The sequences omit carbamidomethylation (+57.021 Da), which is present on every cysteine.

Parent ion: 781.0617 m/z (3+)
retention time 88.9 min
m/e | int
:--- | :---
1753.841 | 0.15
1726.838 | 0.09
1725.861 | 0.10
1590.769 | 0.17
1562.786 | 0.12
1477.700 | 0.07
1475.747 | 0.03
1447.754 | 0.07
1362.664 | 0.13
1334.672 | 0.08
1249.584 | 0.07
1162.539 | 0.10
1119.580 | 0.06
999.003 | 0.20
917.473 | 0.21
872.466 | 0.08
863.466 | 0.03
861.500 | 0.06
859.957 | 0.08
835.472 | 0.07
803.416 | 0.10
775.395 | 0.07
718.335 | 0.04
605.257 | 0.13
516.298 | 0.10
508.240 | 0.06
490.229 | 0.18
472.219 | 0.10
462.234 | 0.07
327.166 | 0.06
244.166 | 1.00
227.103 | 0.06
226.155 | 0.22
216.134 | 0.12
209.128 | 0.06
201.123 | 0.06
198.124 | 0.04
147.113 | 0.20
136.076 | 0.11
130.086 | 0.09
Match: ESKYDINEEELRPFFSLPK, high
PTMs: none; Molecular formula: C107H161N25O34; Bond coverage: 7 of 18; Source protein: oligopeptidase A (KK1_012667, A0A151THA9); Position in protein: 429-447; Species: Cajanus cajan
Ion assignments:
130.086: y_1-NH3
136.076: Imm-Y
147.113: y_1
198.124: internal SK-H2O
201.123: internal SL
216.134: internal SK
226.155: y_2-H2O
244.166: y_2
327.166: b_3-H2O
508.240: b_4
605.257: b_5-H2O
718.335: b_6-H2O
803.416: y_13²⁺
835.472: y_7
859.957: y_14²⁺
917.473: y_15²⁺
999.003: y_16²⁺

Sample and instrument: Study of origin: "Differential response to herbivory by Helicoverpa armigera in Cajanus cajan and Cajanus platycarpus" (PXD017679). The sample derives from Cajanus cajan. Sample conditions: material: leaf. Proteins were digested with trypsin. The measurements were made on Q Exactive HF.